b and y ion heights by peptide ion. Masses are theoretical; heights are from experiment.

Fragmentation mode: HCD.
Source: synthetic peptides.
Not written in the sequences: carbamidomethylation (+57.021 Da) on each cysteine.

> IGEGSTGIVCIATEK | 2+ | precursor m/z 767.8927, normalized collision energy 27
147.113   8 [y_1], 171.113   27 [b_2], 276.155   10 [y_2], 300.155   22 [b_3], 357.177   12 [b_4],
377.203   31 [y_3], 444.209   10 [b_5], 448.240   41 [y_4], 545.257   10 [b_6], 546.292   4 [y_10++],
561.324   12 [y_5], 602.278   8 [b_7], 618.319   2 [y_12++], 682.840   14 [y_13++], 711.351   27 [y_14++],
715.362   12 [b_8], 721.355   61 [y_6], 814.430   10 [b_9], 820.423   100 [y_7], 933.507   27 [y_8],
974.461   6 [b_10], 990.529   98 [y_9], 1087.545   6 [b_11], 1091.577   67 [y_10], 1158.582   4 [b_12],
1178.609   29 [y_11], 1235.630   53 [y_12], 1364.673   8 [y_13], 1421.694   20 [y_14]

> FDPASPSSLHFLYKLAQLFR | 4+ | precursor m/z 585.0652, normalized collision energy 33
175.119   15 [y_1], 263.103   55 [b_2], 282.169   1 [y_4++], 317.687   1 [y_5++], 322.187   11 [y_2],
374.229   3 [y_6++], 435.271   21 [y_3], 438.277   10 [y_7++], 479.278   23 [y_11+++], 545.984   1 [y_13+++],
563.330   40 [y_4], 574.995   7 [y_14+++], 576.350   18 [y_9++], 607.345   100 [y_15+++], 634.367   75 [y_5],
636.356   73 [y_16+++], 649.885   42 [y_10++], 660.035   7 [y_17+++], 692.386   18 [y_18+++], 718.414   41 [y_11++],
747.451   62 [y_6], 774.956   15 [y_12++], 818.472   25 [y_13++], 861.988   42 [y_14++], 875.546   29 [y_7],
910.515   89 [y_15++], 954.031   53 [y_16++], 989.549   26 [y_17++], 1038.609   29 [y_8], 1151.693   18 [y_9],
1298.762   15 [y_10], 1435.821   7 [y_11]

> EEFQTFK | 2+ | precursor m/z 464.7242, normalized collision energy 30
147.113   57 [y_1], 259.092   7 [b_2], 294.181   50 [y_2], 335.682   18 [y_5++], 395.229   100 [y_3],
406.161   2 [b_3], 523.287   49 [y_4], 670.356   94 [y_5], 799.398   10 [y_6]

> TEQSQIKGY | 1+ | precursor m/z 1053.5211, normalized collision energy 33
231.098   33 [b_2], 359.156   83 [b_3], 367.198   100 [y_3], 446.188   44 [b_4], 480.282   26 [y_4],
574.247   69 [b_5], 608.340   8 [y_5], 687.331   32 [b_6], 695.372   16 [y_6], 815.426   4 [b_7],
823.431   10 [y_7], 872.447   28 [b_8]

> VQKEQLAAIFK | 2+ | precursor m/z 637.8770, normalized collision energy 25
147.113   15 [y_1], 228.134   59 [b_2], 294.181   32 [y_2], 356.229   6 [b_3], 407.265   10 [y_3],
434.748   2 [b_8++], 478.302   12 [y_4], 485.272   12 [b_4], 491.290   2 [b_9++], 524.313   100 [y_9++],
549.340   12 [y_5], 588.343   27 [y_10++], 613.330   3 [b_5], 662.424   10 [y_6], 726.414   2 [b_6],
790.482   23 [y_7], 797.452   4 [b_7], 868.489   8 [b_8], 919.525   57 [y_8], 981.573   20 [b_9],
1047.620   80 [y_9], 1128.641   6 [b_10]

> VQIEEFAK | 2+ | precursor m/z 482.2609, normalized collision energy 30
147.113   9 [y_1], 218.150   13 [y_2], 228.134   48 [b_2], 341.218   2 [b_3], 365.218   19 [y_3],
432.727   2 [y_7++], 494.261   18 [y_4], 623.304   31 [y_5], 736.388   100 [y_6], 864.446   15 [y_7]

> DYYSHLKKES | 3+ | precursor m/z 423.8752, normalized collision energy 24
279.098   6 [b_2], 371.216   5 [y_6++], 414.732   17 [y_7++], 496.264   100 [y_8++], 577.796   5 [y_9++],
582.788   2 [b_9++], 604.366   1 [y_5]

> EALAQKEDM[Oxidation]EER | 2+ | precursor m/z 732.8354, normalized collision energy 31
175.119   28 [y_1], 201.087   88 [b_2], 304.162   53 [y_2], 314.171   74 [b_3], 385.208   28 [b_4],
433.204   8 [y_3], 476.706   17 [y_7++], 513.267   15 [b_5], 540.735   17 [y_8++], 576.253   65 [y_9++],
580.240   34 [y_4], 632.796   75 [y_10++], 641.362   2 [b_6], 668.314   31 [y_11++], 695.266   31 [y_5],
770.404   10 [b_7], 824.309   90 [y_6], 885.431   16 [b_8], 952.404   100 [y_7], 1080.463   52 [y_8],
1151.500   56 [y_9], 1161.509   6 [b_10], 1264.584   8 [y_10], 1290.552   2 [b_11]